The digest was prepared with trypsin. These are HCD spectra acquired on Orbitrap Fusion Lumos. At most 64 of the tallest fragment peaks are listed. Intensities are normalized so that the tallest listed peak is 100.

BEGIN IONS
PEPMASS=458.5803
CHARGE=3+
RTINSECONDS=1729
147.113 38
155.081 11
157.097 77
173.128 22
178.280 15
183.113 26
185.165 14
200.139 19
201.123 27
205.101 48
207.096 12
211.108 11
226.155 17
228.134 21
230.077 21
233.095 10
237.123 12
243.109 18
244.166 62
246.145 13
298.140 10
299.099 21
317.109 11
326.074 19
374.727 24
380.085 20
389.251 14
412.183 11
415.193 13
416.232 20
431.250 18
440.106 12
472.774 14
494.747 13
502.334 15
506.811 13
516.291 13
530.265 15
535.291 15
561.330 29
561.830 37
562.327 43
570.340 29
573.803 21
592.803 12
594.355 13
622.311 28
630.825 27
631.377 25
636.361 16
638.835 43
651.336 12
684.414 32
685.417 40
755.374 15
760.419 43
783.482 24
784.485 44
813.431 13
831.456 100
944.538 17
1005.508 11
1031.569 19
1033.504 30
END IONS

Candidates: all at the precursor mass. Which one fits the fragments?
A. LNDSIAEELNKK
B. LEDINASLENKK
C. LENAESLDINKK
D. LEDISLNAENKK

Candidate A.

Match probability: 99%
Ion assignments:
147.11	y1+
200.14	a2+
211.11	b2-NH3+
228.13	b2+
299.10	int NDS-H2O
317.11	int NDS
389.25	y3+
412.18	b4-H2O+
416.23	y7++
472.77	y8++
502.33	y4+
516.29	y9++
573.80	y10++
622.31	y11-NH3++
630.83	y11++
631.38	y5+
760.42	y6+
831.46	y7+
944.54	y8+
1031.57	y9+